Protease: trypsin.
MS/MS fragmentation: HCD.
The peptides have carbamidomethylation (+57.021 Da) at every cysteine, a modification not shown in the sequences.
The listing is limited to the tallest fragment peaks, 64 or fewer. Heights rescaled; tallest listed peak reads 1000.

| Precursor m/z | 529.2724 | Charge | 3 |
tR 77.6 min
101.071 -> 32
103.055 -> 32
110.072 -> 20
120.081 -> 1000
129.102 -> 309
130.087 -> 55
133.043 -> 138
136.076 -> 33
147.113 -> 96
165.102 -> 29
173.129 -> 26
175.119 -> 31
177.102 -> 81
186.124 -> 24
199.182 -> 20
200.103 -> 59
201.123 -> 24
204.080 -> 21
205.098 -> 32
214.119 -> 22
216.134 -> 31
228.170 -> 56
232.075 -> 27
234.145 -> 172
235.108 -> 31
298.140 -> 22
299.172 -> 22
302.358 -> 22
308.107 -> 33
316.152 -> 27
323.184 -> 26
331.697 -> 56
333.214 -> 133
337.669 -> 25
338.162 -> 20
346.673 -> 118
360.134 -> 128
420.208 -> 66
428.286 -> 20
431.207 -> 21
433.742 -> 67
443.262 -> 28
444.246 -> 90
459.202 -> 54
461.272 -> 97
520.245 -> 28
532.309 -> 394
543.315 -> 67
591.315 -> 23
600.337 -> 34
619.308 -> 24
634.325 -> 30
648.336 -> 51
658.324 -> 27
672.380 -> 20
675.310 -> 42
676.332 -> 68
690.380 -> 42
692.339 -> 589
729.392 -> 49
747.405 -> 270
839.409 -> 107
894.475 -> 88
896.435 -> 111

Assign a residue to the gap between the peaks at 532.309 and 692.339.
A difference of 160.030 is observed; it matches cysteine (C) with carbamidomethylation, residue mass 160.031.

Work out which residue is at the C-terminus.
K, that is, lysine.

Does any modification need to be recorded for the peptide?
Modifications to report: none.

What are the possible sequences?
VKLSDFGFCAQVSK - 99%

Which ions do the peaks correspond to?
147.113 = y1; 234.145 = y2; 333.214 = y3; 461.272 = y4; 532.309 = y5; 692.339 = y6; 346.673 = y6²⁺; 839.409 = y7; 420.208 = y7²⁺; 896.435 = y8; 228.170 = b2; 428.286 = b4; 543.315 = b5; 690.380 = b6; 747.405 = b7; 894.475 = b8; 129.102 = y1-H2O; 130.087 = y1-NH3; 216.134 = y2-H2O; 443.262 = y4-H2O; 444.246 = y4-NH3; 675.310 = y6-NH3; 337.669 = y6-H2O²⁺; 338.162 = y6-NH3²⁺; 729.392 = b7-H2O; 173.129 = internal LS-CO; 177.102 = internal FG-CO; 200.103 = internal AQ; 201.123 = internal LS; 204.080 = internal CA-CO; 205.098 = internal FG; 232.075 = internal CA; 298.140 = internal LSD-H2O; 299.172 = internal AQV; 308.107 = internal FC; 316.152 = internal LSD; 360.134 = internal CAQ; 459.202 = internal CAQV; 101.071 = immonium Q; 120.081 = immonium F; 133.043 = immonium C(cam)

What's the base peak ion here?
m/z 120.081 = immonium F; the immonium ion of phenylalanine.

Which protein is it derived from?
Serine/threonine-protein kinase PAK 4 (PAK4, O96013), residues 454 to 467.

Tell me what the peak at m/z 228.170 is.
Ion b2 is the peak at m/z 228.170: the first 2 residues (VK), charge 1+.